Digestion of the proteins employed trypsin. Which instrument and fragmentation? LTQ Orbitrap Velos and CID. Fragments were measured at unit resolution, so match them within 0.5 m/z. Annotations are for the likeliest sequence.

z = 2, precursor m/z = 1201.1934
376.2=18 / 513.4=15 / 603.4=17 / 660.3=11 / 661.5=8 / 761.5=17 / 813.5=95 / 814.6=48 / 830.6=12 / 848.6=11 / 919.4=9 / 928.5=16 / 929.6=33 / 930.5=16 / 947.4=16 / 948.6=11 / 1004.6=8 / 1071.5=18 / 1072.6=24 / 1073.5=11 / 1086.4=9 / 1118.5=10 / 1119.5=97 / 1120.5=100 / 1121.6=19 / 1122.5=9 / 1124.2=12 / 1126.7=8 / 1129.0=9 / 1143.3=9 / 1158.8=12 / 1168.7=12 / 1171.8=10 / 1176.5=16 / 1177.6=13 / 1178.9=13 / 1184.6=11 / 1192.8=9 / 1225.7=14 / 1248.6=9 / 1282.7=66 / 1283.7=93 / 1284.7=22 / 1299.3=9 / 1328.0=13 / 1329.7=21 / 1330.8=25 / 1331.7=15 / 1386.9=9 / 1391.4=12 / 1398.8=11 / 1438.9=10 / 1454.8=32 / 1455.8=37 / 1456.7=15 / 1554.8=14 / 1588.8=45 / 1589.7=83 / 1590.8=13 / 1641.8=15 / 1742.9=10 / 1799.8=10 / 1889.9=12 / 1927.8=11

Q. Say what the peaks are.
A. 376.2 y1+ +K(tmt) | 603.4 y3+ +QV | 813.5 y5+ +PI | 928.5 y6+ +D | 1225.7 y9+ +PLS | 1282.7 y10+ +G | 1454.8 y12+ +GD | 513.4 b3+ +(tmt)-VLA | 660.3 b4+ +F | 761.5 b5+ +T | 848.6 b6+ +S | 947.4 b7+ +V | 1004.6 b8+ +G | 1119.5 b9+ +D | 1176.5 b10+ +G | 1386.9 b12+ +PL | 1588.8 b14+ +SD | 830.6 b6-H2O+ | 929.6 b7-H2O+ | 1455.8 b13-H2O+ | 814.6 y5+ M+1 | 930.5 b7-H2O+ M+1 | 948.6 b7+ M+1 | 1177.6 b10+ M+1 | 1456.7 b13-H2O+ M+1

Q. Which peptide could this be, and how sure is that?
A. (tmt)-VLAFTSVGDGPLSDPIQVK(tmt) - 0.99

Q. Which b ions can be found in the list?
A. b3, b4, b5, b6, b7, b8, b9, b10, b12 and b14.